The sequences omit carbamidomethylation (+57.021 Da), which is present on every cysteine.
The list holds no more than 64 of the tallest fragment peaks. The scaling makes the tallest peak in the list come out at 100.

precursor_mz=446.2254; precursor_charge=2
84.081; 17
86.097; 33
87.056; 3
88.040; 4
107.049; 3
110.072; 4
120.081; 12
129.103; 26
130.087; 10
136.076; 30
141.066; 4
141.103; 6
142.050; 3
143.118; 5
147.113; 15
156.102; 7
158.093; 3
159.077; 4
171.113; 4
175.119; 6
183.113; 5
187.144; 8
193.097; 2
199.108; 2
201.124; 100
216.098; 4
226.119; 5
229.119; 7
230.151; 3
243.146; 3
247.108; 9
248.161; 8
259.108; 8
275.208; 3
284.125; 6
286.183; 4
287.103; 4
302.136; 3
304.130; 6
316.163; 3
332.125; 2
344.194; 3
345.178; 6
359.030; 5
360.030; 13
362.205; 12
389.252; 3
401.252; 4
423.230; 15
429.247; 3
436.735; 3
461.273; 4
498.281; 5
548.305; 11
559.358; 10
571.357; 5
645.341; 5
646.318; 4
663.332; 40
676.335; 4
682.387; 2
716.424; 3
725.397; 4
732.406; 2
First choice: DLSN(deam)VQSK
Reliability: 99%
Calculated mass: 890.4345 Da; Error: +1.9 ppm; Cleavages seen: 4 of 7; Observed mass: 890.436 Da
Ion assignments: {"147.11": "y(1) +K", "362.21": "y(3) +QS", "461.27": "y(4) +V", "663.33": "y(6) +SN(deam)", "229.12": "b(2) +DL", "129.10": "y(1)-H2O", "130.09": "y(1)-NH3", "344.19": "y(3)-H2O", "345.18": "y(3)-NH3", "88.04": "a(1)", "201.12": "a(2)", "216.10": "int QS", "284.13": "int SN(deam)V-H2O", "302.14": "int SN(deam)V", "84.08": "immonium K-NH3", "86.10": "immonium L/I"}

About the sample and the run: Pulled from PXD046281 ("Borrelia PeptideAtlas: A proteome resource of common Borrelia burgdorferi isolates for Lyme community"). The sample was taken from Borreliella burgdorferi. The sample: run type: fraction series; strain: B31-5A4; extract: total proteome, high pH reversed-phase fractionation; fraction: fraction 3.